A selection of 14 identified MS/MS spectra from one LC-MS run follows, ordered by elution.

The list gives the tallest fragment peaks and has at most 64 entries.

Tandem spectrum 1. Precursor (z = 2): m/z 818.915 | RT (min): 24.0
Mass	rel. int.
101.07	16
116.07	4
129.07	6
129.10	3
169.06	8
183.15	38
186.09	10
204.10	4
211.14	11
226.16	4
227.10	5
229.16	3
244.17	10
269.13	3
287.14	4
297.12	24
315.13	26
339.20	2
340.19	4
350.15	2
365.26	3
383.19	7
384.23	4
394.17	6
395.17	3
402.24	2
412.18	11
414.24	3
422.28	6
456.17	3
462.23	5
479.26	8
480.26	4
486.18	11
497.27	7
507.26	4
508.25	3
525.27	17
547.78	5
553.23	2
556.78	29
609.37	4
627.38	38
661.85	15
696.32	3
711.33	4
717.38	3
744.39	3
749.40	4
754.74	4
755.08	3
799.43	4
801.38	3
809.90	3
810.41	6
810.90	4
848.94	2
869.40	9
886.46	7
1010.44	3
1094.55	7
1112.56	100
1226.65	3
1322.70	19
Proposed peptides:
- EGQPIPESGDPKGTPK [almost certain]
Share of listed intensity explained: 80%; Precursor neutral mass: 1635.815 Da; Residues whose order the peaks leave open: E1-Q3, P6-E7, G9-D10, P11-K12, G13-T14, P15-K16
Peak labels: 1112.56 (y11), 183.15 (internal-PI-CO), 627.38 (y6), 556.78 (y11(2+)), 315.13 (b3), 297.12 (b3-H2O), 1322.70 (y13), 525.27 (b5), 101.07 (imm Q), 661.85 (y13(2+)), 412.18 (b4), 211.14 (internal-PI), 486.18 (internal-PESGD), 244.17 (y2), 186.09 (internal-GQ), 169.06 (b2-H2O), 886.46 (y9), 497.27 (a5), 1094.55 (y11-H2O), 394.17 (b4-H2O), 547.78 (y11-H2O(2+)), 227.10 (internal-PE), 287.14 (a3), 507.26 (b5-H2O), 799.43 (y8), 226.16 (y2-H2O), 340.19 (internal-IPE), 609.37 (y6-H2O), 384.23 (y4-H2O), 129.10 (y1-H2O), 809.90 (precursor-H2O(2+)), 1010.44 (b10), 339.20 (internal-QPI), 402.24 (y4)

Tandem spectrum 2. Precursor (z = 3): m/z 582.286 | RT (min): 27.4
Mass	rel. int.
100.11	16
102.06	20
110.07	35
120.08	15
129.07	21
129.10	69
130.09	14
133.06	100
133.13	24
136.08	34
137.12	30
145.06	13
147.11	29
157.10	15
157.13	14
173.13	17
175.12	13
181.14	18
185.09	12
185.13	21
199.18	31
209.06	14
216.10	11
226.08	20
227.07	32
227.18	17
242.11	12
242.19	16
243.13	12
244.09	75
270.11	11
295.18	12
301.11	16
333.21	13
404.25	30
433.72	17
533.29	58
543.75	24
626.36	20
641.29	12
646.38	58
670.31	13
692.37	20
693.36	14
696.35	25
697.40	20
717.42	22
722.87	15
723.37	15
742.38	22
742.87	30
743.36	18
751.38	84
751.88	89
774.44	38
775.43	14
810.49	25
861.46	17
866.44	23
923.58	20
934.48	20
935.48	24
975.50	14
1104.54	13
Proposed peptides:
- DQGPDKENSGAIEASVK [almost certain]
Share of listed intensity explained: 46%; Precursor neutral mass: 1743.836 Da; Residues whose order the peaks leave open: D1-Q2, P4-K6, G10-A11, S15-V16
Peak labels: 751.88 (y15(2+) M+1), 751.38 (y15(2+)), 244.09 (b2), 129.10 (y1-H2O), 533.29 (y5), 646.38 (y6), 774.44 (y8), 227.07 (b2-NH3), 404.25 (y4), 147.11 (y1), 102.06 (imm E), 226.08 (b2-H2O), 861.46 (y9), 301.11 (b3), 723.37 (y14(2+) M+1), 722.87 (y14(2+)), 130.09 (y1-NH3), 975.50 (y10), 333.21 (y3), 1104.54 (y11), 641.29 (b6), 270.11 (internal-GPD), 216.10 (a2)

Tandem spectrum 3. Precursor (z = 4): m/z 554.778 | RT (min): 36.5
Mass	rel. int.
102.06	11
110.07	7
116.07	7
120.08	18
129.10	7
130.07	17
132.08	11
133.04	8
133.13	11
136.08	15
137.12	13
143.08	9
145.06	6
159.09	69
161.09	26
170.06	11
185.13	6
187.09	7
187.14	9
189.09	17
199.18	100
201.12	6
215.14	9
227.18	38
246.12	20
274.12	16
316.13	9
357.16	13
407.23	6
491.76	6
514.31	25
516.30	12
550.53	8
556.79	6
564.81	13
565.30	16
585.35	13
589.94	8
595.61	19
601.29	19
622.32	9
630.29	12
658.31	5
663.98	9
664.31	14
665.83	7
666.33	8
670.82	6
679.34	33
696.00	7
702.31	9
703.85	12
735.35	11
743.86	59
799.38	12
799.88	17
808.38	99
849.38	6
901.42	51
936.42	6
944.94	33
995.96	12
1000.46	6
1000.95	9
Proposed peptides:
- ILTSWEENDRVQC[Carbamidomethyl]AGGPRK [almost certain]
Share of listed intensity explained: 73%; Precursor neutral mass: 2215.083 Da; Residues whose order the peaks leave open: R10-C13, G15-K19
Peak labels: 199.18 (a2), 808.38 (y14(2+)), 159.09 (imm W), 743.86 (y13(2+)), 901.42 (y15(2+)), 227.18 (b2), 679.34 (y12(2+)), 944.94 (y16(2+)), 161.09 (internal-TS-CO), 514.31 (y5), 246.12 (internal-SW-CO), 601.29 (y15(3+)), 189.09 (internal-TS), 799.88 (y14-NH3(2+)), 274.12 (internal-SW), 565.30 (y10(2+) M+1), 664.31 (y17(3+) M+1), 564.81 (y10(2+)), 585.35 (y6), 630.29 (y16(3+)), 799.38 (y14-H2O(2+)), 735.35 (y13-NH3(2+)), 102.06 (imm E), 622.32 (y11(2+)), 663.98 (y17(3+)), 316.13 (internal-WE), 187.14 (internal-LT-CO), 215.14 (internal-LT), 133.04 (imm C(cam)), 550.53 (precursor-NH3(4+)), 129.10 (y1-H2O), 670.82 (y12-NH3(2+)), 936.42 (y16-NH3(2+))

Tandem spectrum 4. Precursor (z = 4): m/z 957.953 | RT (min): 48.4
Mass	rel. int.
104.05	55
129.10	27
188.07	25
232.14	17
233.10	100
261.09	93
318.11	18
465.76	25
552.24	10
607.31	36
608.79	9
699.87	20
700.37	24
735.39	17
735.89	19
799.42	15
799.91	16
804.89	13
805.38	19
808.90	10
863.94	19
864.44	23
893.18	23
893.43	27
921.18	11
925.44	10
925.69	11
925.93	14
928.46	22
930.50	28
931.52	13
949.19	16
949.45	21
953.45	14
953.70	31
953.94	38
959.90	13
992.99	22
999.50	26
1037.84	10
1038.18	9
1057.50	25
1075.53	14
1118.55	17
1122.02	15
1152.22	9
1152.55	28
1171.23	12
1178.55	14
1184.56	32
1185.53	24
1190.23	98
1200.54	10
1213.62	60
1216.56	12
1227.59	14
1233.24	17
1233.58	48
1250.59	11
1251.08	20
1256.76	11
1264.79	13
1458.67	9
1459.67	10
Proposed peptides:
- MEGGTENDLRILEQEEEEEQAGKPGEPSKKEEGR [almost certain]
Share of listed intensity explained: 70%; Precursor neutral mass: 3827.783 Da; Residues whose order the peaks leave open: N7-R10, E13-Q14, G22-K23, P24-E26, P27-E32, G33-R34
Peak labels: 233.10 (a2), 1190.23 (y32(3+)), 261.09 (b2), 1213.62 (y11), 104.05 (imm M), 1233.58 (y33(3+) M+1), 953.94 (precursor-NH3(4+) M+1), 607.31 (y11(2+)), 953.70 (precursor-NH3(4+)), 1152.55 (y30(3+) M+1), 930.50 (y8), 1057.50 (y19(2+)), 465.76 (y8(2+)), 700.37 (y13(2+) M+1), 864.44 (y16(2+) M+1), 992.99 (y18(2+)), 928.46 (y17(2+)), 699.87 (y13(2+)), 735.89 (y14(2+) M+1), 863.94 (y16(2+)), 318.11 (b3), 1233.24 (y33(3+)), 735.39 (y14(2+)), 232.14 (y2), 1118.55 (y29(3+)), 799.91 (y15(2+) M+1), 1122.02 (y20(2+)), 799.42 (y15(2+)), 953.45 (precursor-H2O(4+)), 1075.53 (y28(3+)), 1216.56 (b11), 1171.23 (y31(3+)), 1250.59 (y22(2+)), 552.24 (b10(2+)), 1152.22 (y30(3+)), 608.79 (b11(2+))

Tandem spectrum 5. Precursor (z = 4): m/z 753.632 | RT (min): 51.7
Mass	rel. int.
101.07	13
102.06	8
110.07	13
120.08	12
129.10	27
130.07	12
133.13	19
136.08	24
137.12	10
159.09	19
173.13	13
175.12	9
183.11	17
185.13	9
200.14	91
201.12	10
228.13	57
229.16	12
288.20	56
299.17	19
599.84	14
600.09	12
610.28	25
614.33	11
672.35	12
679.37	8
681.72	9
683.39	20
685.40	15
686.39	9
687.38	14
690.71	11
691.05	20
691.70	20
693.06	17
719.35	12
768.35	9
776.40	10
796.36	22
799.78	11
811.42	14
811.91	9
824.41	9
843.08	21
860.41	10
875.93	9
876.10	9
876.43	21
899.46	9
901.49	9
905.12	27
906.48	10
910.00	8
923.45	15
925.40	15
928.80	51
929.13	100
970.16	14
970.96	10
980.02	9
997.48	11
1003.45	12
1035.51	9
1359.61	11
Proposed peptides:
- NLASVGSQWKDQNIEDHFEKPGKDIR [highly likely]
Share of listed intensity explained: 47%; Precursor neutral mass: 3010.499 Da; Residues whose order the peaks leave open: N1-L2, G6-K20, P21-D24
Peak labels: 929.13 (y24(3+) M+1), 200.14 (a2), 228.13 (b2), 288.20 (y2), 928.80 (y24(3+)), 905.12 (y23(3+)), 843.08 (y21(3+)), 876.43 (y22(3+) M+1), 159.09 (imm W), 299.17 (b3), 685.40 (y6), 101.07 (imm Q), 110.07 (imm H), 120.08 (imm F), 876.10 (y22(3+)), 175.12 (y1), 102.06 (imm E)

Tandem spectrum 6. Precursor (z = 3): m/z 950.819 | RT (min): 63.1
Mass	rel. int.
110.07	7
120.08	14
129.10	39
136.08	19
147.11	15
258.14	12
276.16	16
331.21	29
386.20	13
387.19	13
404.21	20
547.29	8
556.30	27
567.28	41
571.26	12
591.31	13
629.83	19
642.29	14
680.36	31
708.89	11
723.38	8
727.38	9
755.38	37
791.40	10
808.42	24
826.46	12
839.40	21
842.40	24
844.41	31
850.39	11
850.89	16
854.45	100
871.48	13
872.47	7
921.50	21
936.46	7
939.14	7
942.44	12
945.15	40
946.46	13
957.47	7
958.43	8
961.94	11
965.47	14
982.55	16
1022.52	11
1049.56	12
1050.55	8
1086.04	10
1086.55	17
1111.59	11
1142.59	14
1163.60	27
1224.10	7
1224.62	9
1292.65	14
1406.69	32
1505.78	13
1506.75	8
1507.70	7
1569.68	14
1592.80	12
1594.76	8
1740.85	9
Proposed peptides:
- NANRDALVKEFSVNENQLQLYQEK [almost certain]
Share of listed intensity explained: 67%; Precursor neutral mass: 2849.435 Da; Residues whose order the peaks leave open: N1-D5, S12-V13
Peak labels: 854.45 (b8), 567.28 (y4), 945.15 (precursor-NH3(3+)), 129.10 (y1-H2O), 755.38 (b7), 1406.69 (y11), 680.36 (y5), 556.30 (b10(2+)), 1163.60 (y9), 808.42 (y6), 921.50 (y7), 404.21 (y3), 629.83 (b11(2+)), 136.08 (imm Y), 1086.55 (b19(2+) M+1), 276.16 (y2), 982.55 (b9), 147.11 (y1), 965.47 (b17(2+)), 1142.59 (b20(2+)), 1292.65 (y10), 120.08 (imm F), 642.29 (b6), 387.19 (y3-NH3), 386.20 (y3-H2O), 571.26 (b5), 1592.80 (y13), 826.46 (a8), 1049.56 (y8), 258.14 (y2-H2O), 1111.59 (b10), 1086.04 (b19(2+)), 727.38 (a7), 547.29 (b10-H2O(2+))

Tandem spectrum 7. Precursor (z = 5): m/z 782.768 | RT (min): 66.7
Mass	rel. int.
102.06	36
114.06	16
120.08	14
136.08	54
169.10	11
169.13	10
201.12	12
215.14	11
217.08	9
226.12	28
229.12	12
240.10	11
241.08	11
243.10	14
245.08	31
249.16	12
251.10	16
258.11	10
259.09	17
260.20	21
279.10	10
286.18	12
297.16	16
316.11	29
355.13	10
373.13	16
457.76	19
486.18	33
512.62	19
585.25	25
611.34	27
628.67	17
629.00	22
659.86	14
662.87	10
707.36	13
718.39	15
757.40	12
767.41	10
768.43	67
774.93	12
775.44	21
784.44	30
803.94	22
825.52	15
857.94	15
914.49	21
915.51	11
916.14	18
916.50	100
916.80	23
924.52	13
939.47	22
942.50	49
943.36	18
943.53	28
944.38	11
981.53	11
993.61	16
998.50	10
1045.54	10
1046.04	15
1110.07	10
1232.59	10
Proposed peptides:
- [Acetyl]-AEQDVENDLLDYDEEEEPQAPQESTPAPPKKDIK [highly likely]
Share of listed intensity explained: 44%; Precursor neutral mass: 3908.804 Da; Residues whose order the peaks leave open: Q3-D4, E6-D8, L9-E14, P18-Q19, P21-T25, P26-A27, P28-D32, I33-K34
Peak labels: 916.50 (y17(2+)), 768.43 (y14(2+)), 136.08 (imm Y), 102.06 (imm E), 486.18 (b4), 611.34 (y17(3+)), 585.25 (b5), 803.94 (y15(2+)), 260.20 (y2), 512.62 (y14(3+)), 943.36 (b8), 297.16 (internal-PQA), 114.06 (b1), 993.61 (y9), 373.13 (internal-EQD), 825.52 (y7), 1046.04 (y19(2+) M+1), 243.10 (b2), 1045.54 (y19(2+)), 1110.07 (y20(2+)), 355.13 (internal-EQD-H2O)

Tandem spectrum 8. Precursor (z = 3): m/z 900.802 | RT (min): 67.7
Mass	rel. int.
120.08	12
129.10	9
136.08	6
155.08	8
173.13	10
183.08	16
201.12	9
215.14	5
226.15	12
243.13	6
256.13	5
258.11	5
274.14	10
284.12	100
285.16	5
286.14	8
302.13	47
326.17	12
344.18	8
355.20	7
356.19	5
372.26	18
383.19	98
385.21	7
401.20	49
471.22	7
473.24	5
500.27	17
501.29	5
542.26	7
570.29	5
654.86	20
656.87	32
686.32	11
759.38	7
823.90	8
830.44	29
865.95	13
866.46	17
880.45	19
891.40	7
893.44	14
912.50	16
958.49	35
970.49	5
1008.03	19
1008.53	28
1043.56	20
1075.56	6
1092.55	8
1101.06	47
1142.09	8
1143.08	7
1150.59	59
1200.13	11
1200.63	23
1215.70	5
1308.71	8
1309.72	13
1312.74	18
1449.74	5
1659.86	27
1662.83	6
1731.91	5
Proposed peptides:
- [Acetyl]-SATVVDAVNAAPLSGSKEMSLEEPKK [highly likely]
Share of listed intensity explained: 73%; Precursor neutral mass: 2699.384 Da; Residues whose order the peaks leave open: S1-T3, N9-A10, P12-L13, S14-E23, P24-K26
Peak labels: 284.12 (b3-H2O), 383.19 (b4-H2O), 1150.59 (y22(2+)), 401.20 (b4), 1101.06 (y21(2+)), 302.13 (b3), 958.49 (y18(2+)), 830.44 (y15(2+)), 1008.53 (y19(2+) M+1), 1659.86 (y15), 1200.63 (y10-H2O), 1043.56 (y20(2+)), 1008.03 (y19(2+)), 372.26 (y3), 866.46 (y16(2+) M+1), 500.27 (b5), 183.08 (b2-H2O), 865.95 (y16(2+)), 226.15 (internal-PK), 1200.13 (y23(2+)), 274.14 (a3), 173.13 (internal-TV-CO), 201.12 (internal-TV), 129.10 (y1-H2O), 286.14 (internal-VDA), 1142.09 (y22-NH3(2+)), 1092.55 (y21-NH3(2+)), 355.20 (internal-EPK), 385.21 (internal-VVDA), 243.13 (internal-LE), 1449.74 (y13), 285.16 (internal-AVN), 356.19 (internal-AVNA), 970.49 (b10), 215.14 (internal-LE-CO)

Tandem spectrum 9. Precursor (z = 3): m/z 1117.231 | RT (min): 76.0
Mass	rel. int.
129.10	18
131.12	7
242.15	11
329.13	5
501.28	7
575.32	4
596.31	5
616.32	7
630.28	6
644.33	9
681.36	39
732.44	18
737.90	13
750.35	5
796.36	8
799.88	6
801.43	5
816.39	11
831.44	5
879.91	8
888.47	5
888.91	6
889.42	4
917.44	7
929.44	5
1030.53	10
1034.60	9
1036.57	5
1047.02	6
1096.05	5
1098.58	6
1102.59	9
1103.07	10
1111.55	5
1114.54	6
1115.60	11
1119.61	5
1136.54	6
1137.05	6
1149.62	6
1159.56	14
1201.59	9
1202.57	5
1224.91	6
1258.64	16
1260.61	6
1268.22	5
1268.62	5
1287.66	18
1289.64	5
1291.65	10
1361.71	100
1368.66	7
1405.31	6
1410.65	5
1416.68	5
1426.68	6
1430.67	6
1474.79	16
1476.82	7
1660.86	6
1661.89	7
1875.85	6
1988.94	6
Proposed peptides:
- KVC[Carbamidomethyl]IDAETLEVGDC[Carbamidomethyl]VSVIPDDSSKPLYLAR [highly likely]
Share of listed intensity explained: 54%; Precursor neutral mass: 3348.671 Da; Residues whose order the peaks leave open: K1-I4, A6-E7, G12-D13, C14-S16, P19-D20, S22-K24, P25-R30
Peak labels: 1361.71 (y12), 681.36 (y12(2+)), 732.44 (y6), 1474.79 (y13), 1258.64 (b11), 1159.56 (b10), 737.90 (y13(2+)), 816.39 (b7), 1030.53 (b9), 1034.60 (y9), 879.91 (b16-H2O(2+)), 917.44 (b8), 616.32 (b5), 501.28 (b4), 1988.94 (b18), 1149.62 (y10), 1430.67 (b13), 1875.85 (b17), 888.91 (b16(2+)), 1416.68 (y26-NH3(2+)), 1096.05 (y20(2+)), 929.44 (b17-H2O(2+)), 1111.55 (precursor-NH3(3+)), 575.32 (y10(2+))

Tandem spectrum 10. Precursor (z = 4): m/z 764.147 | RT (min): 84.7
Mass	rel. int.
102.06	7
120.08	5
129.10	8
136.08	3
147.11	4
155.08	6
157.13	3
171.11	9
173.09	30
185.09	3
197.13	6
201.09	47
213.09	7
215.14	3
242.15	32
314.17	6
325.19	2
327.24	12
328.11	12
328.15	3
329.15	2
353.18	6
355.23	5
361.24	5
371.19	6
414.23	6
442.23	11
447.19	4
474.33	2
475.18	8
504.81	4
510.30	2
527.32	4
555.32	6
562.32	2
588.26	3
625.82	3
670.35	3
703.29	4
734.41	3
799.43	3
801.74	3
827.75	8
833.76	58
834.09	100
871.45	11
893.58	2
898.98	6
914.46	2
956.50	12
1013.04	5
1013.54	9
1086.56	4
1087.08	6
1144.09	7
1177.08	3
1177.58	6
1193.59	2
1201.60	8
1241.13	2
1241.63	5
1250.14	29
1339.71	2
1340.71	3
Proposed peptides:
- AELGALPDDFIDSLEKTDDDKYKITLK [almost certain]
Share of listed intensity explained: 87%; Precursor neutral mass: 3052.559 Da; Residues whose order the peaks leave open: A1-E2, S13-E15, T17-D18, K21-K23, T25-L26
Peak labels: 834.09 (y21(3+) M+1), 833.76 (y21(3+)), 201.09 (b2), 242.15 (internal-LGA), 173.09 (a2), 1250.14 (y21(2+)), 328.11 (internal-PDD), 956.50 (y16(2+)), 442.23 (b5), 871.45 (y22(3+)), 171.11 (internal-LG), 1013.54 (y17(2+) M+1), 1201.60 (y20(2+)), 129.10 (y1-H2O), 475.18 (internal-PDDF), 102.06 (imm E), 1144.09 (y19(2+)), 213.09 (internal-PD), 314.17 (b3), 414.23 (a5), 197.13 (internal-IT-H2O), 898.98 (y15(2+)), 555.32 (b6), 371.19 (b4), 353.18 (b4-H2O), 1241.63 (y21-NH3(2+)), 1013.04 (y17(2+)), 120.08 (imm F), 361.24 (y3), 355.23 (internal-LGAL), 1086.56 (y18(2+)), 703.29 (internal-PDDFID), 147.11 (y1), 504.81 (y8(2+)), 185.09 (internal-PD-CO), 215.14 (internal-IT), 734.41 (y12(2+)), 1340.71 (y11 M+1), 670.35 (y11(2+)), 136.08 (imm Y), 1339.71 (y11), 893.58 (y7), 562.32 (y9(2+)), 474.33 (y4), 1241.13 (y21-H2O(2+))

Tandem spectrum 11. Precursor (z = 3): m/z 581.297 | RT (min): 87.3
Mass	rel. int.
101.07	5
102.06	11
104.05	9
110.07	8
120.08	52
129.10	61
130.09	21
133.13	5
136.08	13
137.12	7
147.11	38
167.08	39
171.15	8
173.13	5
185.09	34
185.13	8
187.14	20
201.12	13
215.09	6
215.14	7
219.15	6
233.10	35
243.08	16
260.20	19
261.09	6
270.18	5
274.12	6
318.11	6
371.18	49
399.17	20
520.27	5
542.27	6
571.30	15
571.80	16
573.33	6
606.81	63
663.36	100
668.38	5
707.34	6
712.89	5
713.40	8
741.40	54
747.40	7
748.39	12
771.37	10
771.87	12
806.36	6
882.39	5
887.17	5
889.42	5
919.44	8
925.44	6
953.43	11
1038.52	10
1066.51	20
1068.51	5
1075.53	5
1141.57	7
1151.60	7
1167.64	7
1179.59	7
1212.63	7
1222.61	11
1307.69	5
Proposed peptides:
- EMGVIAAMRDGFGFIK [almost certain]
Share of listed intensity explained: 58%; Precursor neutral mass: 1740.869 Da; Residues whose order the peaks leave open: E1-M2, A7-D10, G11-F14
Peak labels: 663.36 (y12(2+)), 606.81 (y11(2+)), 129.10 (y1-H2O), 741.40 (y14(2+)), 120.08 (imm F), 147.11 (y1), 233.10 (a2), 130.09 (y1-NH3), 399.17 (b4-H2O), 260.20 (y2), 243.08 (b2-H2O), 571.80 (y10(2+) M+1), 571.30 (y10(2+)), 102.06 (a1), 104.05 (imm M), 185.13 (internal-IA), 713.40 (y13(2+) M+1), 1141.57 (y10), 261.09 (b2), 318.11 (b3), 712.89 (y13(2+)), 270.18 (internal-GVI), 1307.69 (y12-H2O), 668.38 (y6)

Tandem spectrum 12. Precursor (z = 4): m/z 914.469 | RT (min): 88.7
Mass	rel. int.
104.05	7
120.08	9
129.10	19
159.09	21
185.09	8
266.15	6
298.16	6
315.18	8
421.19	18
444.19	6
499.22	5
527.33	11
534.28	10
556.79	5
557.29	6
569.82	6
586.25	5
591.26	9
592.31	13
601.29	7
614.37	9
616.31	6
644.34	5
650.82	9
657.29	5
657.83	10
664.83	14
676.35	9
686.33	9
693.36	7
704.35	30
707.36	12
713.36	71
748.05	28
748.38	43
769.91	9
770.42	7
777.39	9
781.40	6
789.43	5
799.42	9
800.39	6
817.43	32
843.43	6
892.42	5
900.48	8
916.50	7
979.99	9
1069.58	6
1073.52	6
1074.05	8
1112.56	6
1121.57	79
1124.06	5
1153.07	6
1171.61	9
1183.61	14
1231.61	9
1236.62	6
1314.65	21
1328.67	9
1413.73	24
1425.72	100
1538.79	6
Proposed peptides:
- WKVISPTGNEAMVPSVC[Carbamidomethyl]FLIPPPNKDAIEMASR [highly likely]
Share of listed intensity explained: 80%; Precursor neutral mass: 3653.847 Da; Residues whose order the peaks leave open: W1-K2, V3-I4, P6-E10, P14-V16, C17-L19, P23-K25, A27-R33
Peak labels: 1425.72 (y13), 1121.57 (y20(2+)), 713.36 (y13(2+)), 748.38 (y20(3+) M+1), 817.43 (y15-H2O(2+)), 704.35 (y13-H2O(2+)), 748.05 (y20(3+)), 1413.73 (b13), 1314.65 (b12), 159.09 (imm W), 421.19 (internal-C[Carbamidomethyl]FL), 664.83 (y12(2+)), 1183.61 (b11), 592.31 (b11(2+)), 707.36 (b13(2+)), 527.33 (b4), 657.83 (b12(2+)), 534.28 (internal-C[Carbamidomethyl]FLI), 1328.67 (y12), 979.99 (y17(2+)), 120.08 (imm F), 777.39 (y7), 591.26 (internal-PSVC[Carbamidomethyl]F), 1231.61 (y11), 769.91 (y14(2+)), 614.37 (b5), 315.18 (b2), 185.09 (internal-SP), 104.05 (imm M), 1236.62 (y22(2+)), 444.19 (internal-PSVC[Carbamidomethyl]), 1112.56 (b10), 616.31 (y11(2+)), 1538.79 (y14), 298.16 (b2-NH3), 557.29 (b10(2+) M+1), 892.42 (y8), 556.79 (b10(2+)), 499.22 (internal-PTGNE)

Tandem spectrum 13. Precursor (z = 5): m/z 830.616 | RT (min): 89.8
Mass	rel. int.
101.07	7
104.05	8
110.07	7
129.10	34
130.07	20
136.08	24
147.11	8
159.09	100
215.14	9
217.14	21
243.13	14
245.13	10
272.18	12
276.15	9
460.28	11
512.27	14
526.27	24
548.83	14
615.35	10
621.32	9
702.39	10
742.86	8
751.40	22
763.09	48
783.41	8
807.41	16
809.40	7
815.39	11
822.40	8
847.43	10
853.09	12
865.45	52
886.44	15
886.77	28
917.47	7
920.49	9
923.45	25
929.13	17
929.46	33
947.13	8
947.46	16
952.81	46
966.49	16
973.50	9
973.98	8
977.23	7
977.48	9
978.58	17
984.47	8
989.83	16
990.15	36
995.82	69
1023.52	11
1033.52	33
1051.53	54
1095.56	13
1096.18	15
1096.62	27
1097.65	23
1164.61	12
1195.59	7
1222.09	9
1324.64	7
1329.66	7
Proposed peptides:
- MLKLESYWIEAQTLC[Carbamidomethyl]HTVNEHLKETQSQYQALEK [almost certain]
Share of listed intensity explained: 63%; Precursor neutral mass: 4148.044 Da; Residues whose order the peaks leave open: M1-L2, K3-E5, T13-L14, C15-V18, N19-H21, L22-K23, T25-Q26, S27-Q28, Y29-Q30, A31-L32
Peak labels: 159.09 (imm W), 995.82 (y25(3+)), 1051.53 (b8), 865.45 (b7), 952.81 (y24(3+)), 129.10 (y1-H2O), 929.46 (y23(3+) M+1), 1033.52 (y26(3+)), 886.77 (y22(3+) M+1), 136.08 (imm Y), 526.27 (b8(2+)), 751.40 (y6), 217.14 (a2), 929.13 (y23(3+)), 966.49 (y8), 886.44 (y22(3+)), 243.13 (internal-LE), 1164.61 (b9), 460.28 (y4), 615.35 (b5), 702.39 (b6), 245.13 (b2), 847.43 (b7-H2O), 276.15 (y2), 215.14 (internal-TL), 973.50 (y16(2+)), 1222.09 (y20(2+)), 783.41 (y13(2+)), 104.05 (imm M), 147.11 (y1), 1324.64 (y11), 1195.59 (y10), 110.07 (imm H), 101.07 (imm Q)

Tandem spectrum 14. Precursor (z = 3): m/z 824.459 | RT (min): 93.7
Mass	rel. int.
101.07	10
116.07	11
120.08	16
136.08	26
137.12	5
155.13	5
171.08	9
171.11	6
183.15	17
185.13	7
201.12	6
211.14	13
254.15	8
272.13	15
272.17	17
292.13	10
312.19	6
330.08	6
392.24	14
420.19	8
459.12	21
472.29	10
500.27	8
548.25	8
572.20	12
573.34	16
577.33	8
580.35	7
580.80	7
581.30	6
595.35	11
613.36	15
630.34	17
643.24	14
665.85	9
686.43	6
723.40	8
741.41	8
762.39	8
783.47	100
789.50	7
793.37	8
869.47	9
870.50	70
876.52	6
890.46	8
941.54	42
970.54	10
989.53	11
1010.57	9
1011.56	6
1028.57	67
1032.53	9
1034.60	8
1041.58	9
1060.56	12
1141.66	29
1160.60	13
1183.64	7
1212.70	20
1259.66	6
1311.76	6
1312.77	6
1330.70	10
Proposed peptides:
- TSTPLLQQYQVALSASPLTSLPR [almost certain]
Share of listed intensity explained: 73%; Precursor neutral mass: 2470.355 Da; Residues whose order the peaks leave open: T1-L5, S20-L21, P22-R23
Peak labels: 783.47 (y7), 870.50 (y8), 1028.57 (y10), 941.54 (y9), 1141.66 (y11), 136.08 (imm Y), 1212.70 (y12), 272.17 (y2), 183.15 (internal-PL-CO), 573.34 (y5), 272.13 (b3-H2O), 613.36 (b6), 392.24 (y7(2+)), 211.14 (internal-PL), 1160.60 (b10), 595.35 (b6-H2O), 101.07 (imm Q), 1330.70 (b12), 292.13 (internal-QY), 472.29 (y4), 1032.53 (b9), 171.08 (b2-H2O), 869.47 (b8), 1010.57 (y10-H2O), 500.27 (b5), 420.19 (internal-QQY), 548.25 (internal-QQYQ), 723.40 (b7-H2O), 741.41 (b7), 185.13 (internal-AL), 580.35 (internal-PLLQQ), 201.12 (internal-LS), 686.43 (y6), 1259.66 (b11), 1312.77 (y13 M+1), 1011.56 (y10-NH3), 171.11 (internal-VA), 1311.76 (y13), 312.19 (internal-TPL)

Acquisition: Sample from Homo sapiens. The sample: extract: whole proteome; method: triplex SILAC (light/medium/heavy), basic reversed-phase fractionation, Q Exactive; silac mix: light DMSO, medium lenalidomide 1 uM, heavy lenalidomide 10 uM; fraction: 06. The sample was digested using trypsin. Ions fragmented via HCD.